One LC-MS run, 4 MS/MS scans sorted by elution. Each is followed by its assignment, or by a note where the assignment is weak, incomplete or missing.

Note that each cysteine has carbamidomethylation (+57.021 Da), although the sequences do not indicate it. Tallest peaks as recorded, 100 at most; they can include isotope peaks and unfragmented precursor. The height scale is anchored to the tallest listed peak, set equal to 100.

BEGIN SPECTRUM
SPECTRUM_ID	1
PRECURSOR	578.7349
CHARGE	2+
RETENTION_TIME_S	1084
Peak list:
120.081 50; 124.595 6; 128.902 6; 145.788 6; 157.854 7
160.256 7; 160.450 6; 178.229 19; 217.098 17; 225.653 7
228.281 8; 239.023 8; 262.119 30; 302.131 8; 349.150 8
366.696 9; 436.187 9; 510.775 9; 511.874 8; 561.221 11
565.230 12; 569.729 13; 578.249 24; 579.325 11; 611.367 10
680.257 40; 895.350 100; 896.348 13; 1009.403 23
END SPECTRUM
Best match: FNSQDECEK, 0.99
Molecular formula: C46H69N13O20S | Residues the ladder does not order: F1-N2, C7-K9
Identified fragments: 120.081 (imm(F)); 262.119 (b2); 349.150 (b3); 436.187 (y3); 565.230 (y4); 569.729 (prec-H2O 2+); 680.257 (y5); 895.350 (y7); 896.348 (y7 iso1)

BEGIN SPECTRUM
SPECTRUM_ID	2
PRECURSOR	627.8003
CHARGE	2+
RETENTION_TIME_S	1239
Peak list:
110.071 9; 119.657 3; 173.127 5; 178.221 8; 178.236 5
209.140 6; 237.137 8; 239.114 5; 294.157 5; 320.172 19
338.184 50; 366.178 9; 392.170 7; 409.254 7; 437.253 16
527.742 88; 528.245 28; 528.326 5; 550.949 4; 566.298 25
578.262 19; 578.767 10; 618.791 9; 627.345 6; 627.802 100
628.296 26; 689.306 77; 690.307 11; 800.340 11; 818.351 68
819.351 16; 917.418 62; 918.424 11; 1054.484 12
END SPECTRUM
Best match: VTHVEPAECGR, 0.99
Molecular formula: C51H83N17O18S | Residues the ladder does not order: P6-E8, C9-R11
Identified fragments: 110.071 (imm(H)); 173.127 (a2); 209.140 (internal HV-CO); 237.137 (internal HV); 239.114 (internal TH); 320.172 (b3-H2O); 338.184 (b3); 366.178 (internal HVE); 392.170 (y3); 437.253 (b4); 527.742 (y9 2+); 528.245 (y9 2+ iso1); 566.298 (b5); 578.262 (y10 2+); 578.767 (y10 2+ iso1); 618.791 (prec-H2O 2+); 627.802 (prec 2+); 689.306 (y6); 690.307 (y6 iso1); 800.340 (y7-H2O); 818.351 (y7); 819.351 (y7 iso1); 917.418 (y8); 918.424 (y8 iso1); 1054.484 (y9)

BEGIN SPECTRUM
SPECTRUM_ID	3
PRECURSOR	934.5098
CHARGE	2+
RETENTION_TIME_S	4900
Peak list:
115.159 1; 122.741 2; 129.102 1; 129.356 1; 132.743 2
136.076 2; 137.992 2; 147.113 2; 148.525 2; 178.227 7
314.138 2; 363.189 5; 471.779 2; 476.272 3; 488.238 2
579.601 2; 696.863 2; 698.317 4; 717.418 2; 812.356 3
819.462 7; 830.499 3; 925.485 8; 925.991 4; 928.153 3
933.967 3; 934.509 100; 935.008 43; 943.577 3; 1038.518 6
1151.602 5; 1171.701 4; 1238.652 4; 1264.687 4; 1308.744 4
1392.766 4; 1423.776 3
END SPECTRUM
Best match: TETIDHDLLLLQLSEK, 0.99
Molecular formula: C82H138N20O29 | Residues the ladder does not order: T1-E2, T3-I4, S14-E15
Identified fragments: 129.102 (y1-H2O); 147.113 (y1); 314.138 (b3-H2O); 363.189 (y3); 476.272 (y4); 696.863 (b12 2+); 717.418 (y6); 812.356 (b7); 819.462 (y14 2+); 830.499 (y7); 925.485 (prec-H2O 2+); 925.991 (prec-H2O 2+ iso1); 934.509 (prec 2+); 935.008 (prec 2+ iso1); 943.577 (y8); 1038.518 (b9); 1151.602 (b10); 1171.701 (y10); 1264.687 (b11); 1308.744 (y11); 1392.766 (b12); 1423.776 (y12)

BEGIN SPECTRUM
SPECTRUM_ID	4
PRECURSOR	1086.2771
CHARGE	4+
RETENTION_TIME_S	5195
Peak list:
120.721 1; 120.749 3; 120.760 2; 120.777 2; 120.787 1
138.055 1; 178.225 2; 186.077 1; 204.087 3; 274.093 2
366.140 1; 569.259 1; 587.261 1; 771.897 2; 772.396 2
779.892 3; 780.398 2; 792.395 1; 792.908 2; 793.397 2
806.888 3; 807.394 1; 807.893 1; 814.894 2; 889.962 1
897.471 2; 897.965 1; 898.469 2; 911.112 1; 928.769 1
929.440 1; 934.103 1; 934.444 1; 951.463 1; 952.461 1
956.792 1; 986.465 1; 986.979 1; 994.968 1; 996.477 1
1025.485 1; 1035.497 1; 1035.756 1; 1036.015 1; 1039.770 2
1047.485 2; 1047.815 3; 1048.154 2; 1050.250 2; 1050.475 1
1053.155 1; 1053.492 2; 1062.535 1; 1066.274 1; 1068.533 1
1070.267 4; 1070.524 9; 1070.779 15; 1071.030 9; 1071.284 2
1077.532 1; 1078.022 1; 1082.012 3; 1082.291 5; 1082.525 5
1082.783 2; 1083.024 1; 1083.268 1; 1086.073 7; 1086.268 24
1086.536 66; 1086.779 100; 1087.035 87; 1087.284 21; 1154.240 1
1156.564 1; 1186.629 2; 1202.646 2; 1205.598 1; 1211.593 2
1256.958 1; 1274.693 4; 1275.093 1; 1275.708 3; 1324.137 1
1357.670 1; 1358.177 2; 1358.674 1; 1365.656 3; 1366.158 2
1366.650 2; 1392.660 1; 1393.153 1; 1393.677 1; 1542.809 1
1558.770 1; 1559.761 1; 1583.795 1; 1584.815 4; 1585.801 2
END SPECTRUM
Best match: GMSAQTHGLLGQFFHPFDFQVSDVHPGSDPTKPDATM[Oxidation]VVK, 0.60; alternatively anything else, 0.40
Identified fragments: 779.892 (y15 2+); 780.398 (y15 2+ iso1); 806.888 (b15 2+); 807.394 (b15 2+ iso1); 807.893 (b15 2+ iso2); 928.769 (b25 3+); 986.465 (b18 2+); 996.477 (b10); 1035.497 (b11-H2O); 1047.485 (b29 3+); 1047.815 (b29 3+ iso1); 1048.154 (b29 3+ iso2); 1082.012 (prec-NH3 4+); 1202.646 (y11); 1324.137 (b24 2+); 1365.656 (y25 2+); 1366.158 (y25 2+ iso1); 1366.650 (y25 2+ iso2); 1392.660 (b25 2+); 1393.153 (b25 2+ iso1); 1558.770 (y15); 1559.761 (y15 iso1)

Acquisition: The enzyme used for digestion was trypsin. The instrument was Orbitrap Fusion Lumos, and the fragmentation method was HCD.